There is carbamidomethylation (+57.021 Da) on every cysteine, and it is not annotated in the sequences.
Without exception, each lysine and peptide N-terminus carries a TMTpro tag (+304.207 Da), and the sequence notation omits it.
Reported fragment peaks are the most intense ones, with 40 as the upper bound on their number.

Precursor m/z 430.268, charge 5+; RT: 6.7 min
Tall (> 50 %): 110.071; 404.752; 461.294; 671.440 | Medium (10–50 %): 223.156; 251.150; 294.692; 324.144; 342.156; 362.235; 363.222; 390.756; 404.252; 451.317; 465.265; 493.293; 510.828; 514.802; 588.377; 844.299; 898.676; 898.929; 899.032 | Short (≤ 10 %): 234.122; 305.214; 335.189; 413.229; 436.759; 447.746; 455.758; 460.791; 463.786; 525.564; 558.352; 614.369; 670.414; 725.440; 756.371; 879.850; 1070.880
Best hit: GPVLHIVVVGFHHK 99%
Mods: only the fixed ones
Formula: C90[13C]14H165N23[15N]4O21
Bond coverage: 12 of 13
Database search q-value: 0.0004
Observed mass: 2146.304 Da
Order taken from the database: P2-V3
Peaks accounted for: immonium H at 110.071; internal-LH-CO at 223.156; internal-LH at 251.150; y(2) 2+ at 294.692; tag ion at 305.214; internal-GFH at 342.156; b(1) at 362.235; y(3) 2+ at 363.222; b(5) 2+ at 404.752; y(4) 2+ at 436.759; y(1) at 451.317; b(6) 2+ at 461.294; y(5) 2+ at 465.265; b(7) 2+ at 510.828; y(6) 2+ at 514.802; b(3) at 558.352; y(2) at 588.377; y(9) 2+ at 670.414; b(4) at 671.440; y(3) at 725.440

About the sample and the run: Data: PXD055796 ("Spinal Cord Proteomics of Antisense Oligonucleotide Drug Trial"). In terms of species, the sample is from Homo sapiens. The sample: run type: fraction series; material: spinal cord tissue; extract: high-pH reversed-phase peptide fraction; fraction: 54. Digestion enzyme: trypsin. How were the spectra acquired? On Orbitrap Astral, using HCD.